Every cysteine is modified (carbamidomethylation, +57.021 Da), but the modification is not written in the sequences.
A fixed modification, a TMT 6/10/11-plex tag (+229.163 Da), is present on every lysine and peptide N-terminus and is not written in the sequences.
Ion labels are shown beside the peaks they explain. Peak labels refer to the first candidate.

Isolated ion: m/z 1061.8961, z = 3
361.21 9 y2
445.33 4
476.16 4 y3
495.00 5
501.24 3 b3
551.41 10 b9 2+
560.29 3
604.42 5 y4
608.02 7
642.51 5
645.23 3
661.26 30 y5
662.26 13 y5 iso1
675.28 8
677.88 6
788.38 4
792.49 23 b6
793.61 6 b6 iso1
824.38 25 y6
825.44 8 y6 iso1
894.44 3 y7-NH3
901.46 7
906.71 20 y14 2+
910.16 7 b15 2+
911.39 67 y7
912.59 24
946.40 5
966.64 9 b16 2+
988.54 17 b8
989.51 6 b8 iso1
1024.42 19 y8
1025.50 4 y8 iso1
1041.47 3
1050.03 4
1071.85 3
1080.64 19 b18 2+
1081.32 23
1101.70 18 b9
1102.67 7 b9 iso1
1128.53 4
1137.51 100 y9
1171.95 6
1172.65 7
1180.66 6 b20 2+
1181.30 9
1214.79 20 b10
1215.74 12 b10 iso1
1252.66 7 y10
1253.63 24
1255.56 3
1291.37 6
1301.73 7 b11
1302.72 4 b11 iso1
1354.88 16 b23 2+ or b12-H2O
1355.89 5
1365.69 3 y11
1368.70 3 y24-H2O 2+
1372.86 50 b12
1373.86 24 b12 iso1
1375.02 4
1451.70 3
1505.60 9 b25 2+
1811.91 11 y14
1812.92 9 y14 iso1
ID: VTASGFPVILSAPWYLDLISYGQDWR
Certainty: almost certain
Alternative assignments: none
Mods: only the fixed ones; Chemical formula: C149[13C]4H224N33[15N]O40; Matched intensity: 77%; Cleavages seen: 18 of 25; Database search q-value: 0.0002; Species: Homo sapiens; Precursor neutral mass: 3182.666 Da; Residues whose order the peaks leave open: V1-A3, S4-F6, P7-V8, P13-Y15

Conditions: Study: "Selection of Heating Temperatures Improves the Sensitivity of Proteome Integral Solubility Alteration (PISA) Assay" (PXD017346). The sample material stems from Homo sapiens. Sample details: material: cell line lysate. The proteins were cleaved with trypsin. Tandem mass spectra were obtained on Orbitrap Fusion by means of CID fragmentation. Fragment m/z values are accurate only to about 0.5.